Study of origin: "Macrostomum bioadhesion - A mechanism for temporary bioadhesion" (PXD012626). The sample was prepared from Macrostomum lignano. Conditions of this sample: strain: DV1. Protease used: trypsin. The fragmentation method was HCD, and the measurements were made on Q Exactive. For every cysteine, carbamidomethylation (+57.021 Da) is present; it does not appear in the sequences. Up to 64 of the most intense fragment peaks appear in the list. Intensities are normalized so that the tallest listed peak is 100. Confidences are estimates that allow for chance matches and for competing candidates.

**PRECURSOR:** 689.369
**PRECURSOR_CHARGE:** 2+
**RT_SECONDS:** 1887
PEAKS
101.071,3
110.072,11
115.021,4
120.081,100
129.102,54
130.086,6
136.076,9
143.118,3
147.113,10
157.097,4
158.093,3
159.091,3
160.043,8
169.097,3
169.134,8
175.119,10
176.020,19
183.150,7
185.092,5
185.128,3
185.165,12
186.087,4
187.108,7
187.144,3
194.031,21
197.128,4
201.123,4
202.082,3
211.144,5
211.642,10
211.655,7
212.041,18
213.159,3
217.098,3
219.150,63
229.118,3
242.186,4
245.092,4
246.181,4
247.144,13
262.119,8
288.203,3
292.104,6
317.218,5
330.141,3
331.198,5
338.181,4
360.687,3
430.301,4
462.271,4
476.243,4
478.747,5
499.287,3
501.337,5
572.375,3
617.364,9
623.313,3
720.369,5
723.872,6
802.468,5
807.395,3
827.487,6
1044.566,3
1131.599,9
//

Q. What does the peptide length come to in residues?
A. The peptide has 15 residues.

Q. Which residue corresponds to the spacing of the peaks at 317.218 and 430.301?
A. The gap equals 113.083 and corresponds to leucine or isoleucine (L/I), which has a residue mass of 113.084.

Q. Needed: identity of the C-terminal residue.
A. K, lysine.

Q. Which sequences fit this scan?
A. FVSGGGATEAALAVK (confidence 99%)

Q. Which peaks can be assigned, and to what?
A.
y1 147.113
y2 246.181
y3 317.218
y4 430.301
y5 501.337
y6 572.375
y8 802.468
y12 1044.566
y13 1131.599
b2 247.144
y1-H2O 129.102
y1-NH3 130.086
a2 219.150
int(GGA) 186.087
int(SGG) 202.082
imm F 120.081

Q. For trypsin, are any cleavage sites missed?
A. Missed cleavages: none.